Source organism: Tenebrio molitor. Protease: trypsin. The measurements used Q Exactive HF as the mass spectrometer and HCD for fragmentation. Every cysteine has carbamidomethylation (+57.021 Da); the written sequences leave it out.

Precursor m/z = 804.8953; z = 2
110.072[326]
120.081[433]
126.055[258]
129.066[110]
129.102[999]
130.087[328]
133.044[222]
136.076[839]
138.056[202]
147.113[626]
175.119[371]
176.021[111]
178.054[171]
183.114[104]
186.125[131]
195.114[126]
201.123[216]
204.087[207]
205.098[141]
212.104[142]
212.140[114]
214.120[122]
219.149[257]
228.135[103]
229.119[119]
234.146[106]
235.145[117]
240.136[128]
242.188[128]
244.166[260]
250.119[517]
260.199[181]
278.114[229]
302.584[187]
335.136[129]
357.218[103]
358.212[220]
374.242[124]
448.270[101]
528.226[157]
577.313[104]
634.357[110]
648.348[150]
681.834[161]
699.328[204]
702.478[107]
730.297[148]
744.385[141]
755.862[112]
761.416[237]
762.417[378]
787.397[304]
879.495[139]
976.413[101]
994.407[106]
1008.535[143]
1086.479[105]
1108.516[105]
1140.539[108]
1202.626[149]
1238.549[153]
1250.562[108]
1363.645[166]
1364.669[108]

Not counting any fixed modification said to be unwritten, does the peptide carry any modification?
The answer is no.

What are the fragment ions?
y1 +K 147.11
y2 +L 260.20
y3 +N 374.24
y7 879.50
y8 +E 1008.54
y10 +GH 1202.63
y11^2+ +C 681.83
b6 730.30
b8 +YT 994.41
y1-H2O 129.10
y1-NH3 130.09
y2-H2O 242.19
y3-NH3 357.22
b8-H2O 976.41
a2 219.15
Imm-H 110.07
Imm-F 120.08
Imm-C(cam) 133.04
Imm-Y 136.08

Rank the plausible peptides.
- VFCGHEYTLQNLK [0.99]